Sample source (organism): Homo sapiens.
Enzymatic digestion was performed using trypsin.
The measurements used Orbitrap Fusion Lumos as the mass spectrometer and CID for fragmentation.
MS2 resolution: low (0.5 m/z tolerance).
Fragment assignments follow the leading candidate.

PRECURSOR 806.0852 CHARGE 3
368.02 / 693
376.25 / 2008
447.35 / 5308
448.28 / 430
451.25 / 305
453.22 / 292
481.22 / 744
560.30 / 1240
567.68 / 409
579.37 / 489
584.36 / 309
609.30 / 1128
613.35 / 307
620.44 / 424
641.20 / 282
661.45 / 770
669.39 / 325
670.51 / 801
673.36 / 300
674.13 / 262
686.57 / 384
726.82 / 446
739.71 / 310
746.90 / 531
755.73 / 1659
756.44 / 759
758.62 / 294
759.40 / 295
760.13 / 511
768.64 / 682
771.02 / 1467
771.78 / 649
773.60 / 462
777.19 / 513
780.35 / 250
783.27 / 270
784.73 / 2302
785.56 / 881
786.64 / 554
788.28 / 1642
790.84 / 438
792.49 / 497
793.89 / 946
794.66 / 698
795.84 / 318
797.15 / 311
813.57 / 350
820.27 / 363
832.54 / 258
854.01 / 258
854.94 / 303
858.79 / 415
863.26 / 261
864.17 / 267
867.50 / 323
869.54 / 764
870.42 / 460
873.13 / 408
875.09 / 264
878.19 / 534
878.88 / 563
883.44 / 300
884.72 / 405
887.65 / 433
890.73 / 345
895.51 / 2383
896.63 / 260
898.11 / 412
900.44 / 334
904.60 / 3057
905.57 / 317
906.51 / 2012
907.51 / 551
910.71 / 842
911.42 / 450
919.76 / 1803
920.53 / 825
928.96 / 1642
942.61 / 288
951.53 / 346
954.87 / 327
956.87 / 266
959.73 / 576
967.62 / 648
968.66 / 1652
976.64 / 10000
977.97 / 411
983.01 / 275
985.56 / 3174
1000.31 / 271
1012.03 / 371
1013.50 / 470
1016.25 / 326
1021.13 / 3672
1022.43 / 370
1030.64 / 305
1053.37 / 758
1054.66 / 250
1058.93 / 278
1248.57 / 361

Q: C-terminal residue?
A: Lysine, i.e. K.

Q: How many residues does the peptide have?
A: Residue count: 20.

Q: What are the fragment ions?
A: 376.25 -> y1; 447.35 -> y2; 448.28 -> y2 iso1; 481.22 -> b4; 560.30 -> y3; 609.30 -> b5; 661.45 -> y4; 755.73 -> y12++; 784.73 -> b14++; 792.49 -> y5; 895.51 -> y15-H2O++; 904.60 -> y15++; 906.51 -> b8; 907.51 -> b8 iso1; 928.96 -> b17++; 968.66 -> y16++; 976.64 -> b18-H2O++; 985.56 -> b18++; 1021.13 -> b19++

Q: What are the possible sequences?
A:
1. GYFIQPTVFGDVQDGMTIAK[TMT6plex] - 99%

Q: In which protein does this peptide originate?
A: Aldehyde dehydrogenase, mitochondrial (ALDH2, P05091), residues 395 to 414.

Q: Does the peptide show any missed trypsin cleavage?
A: Missed cleavages: none.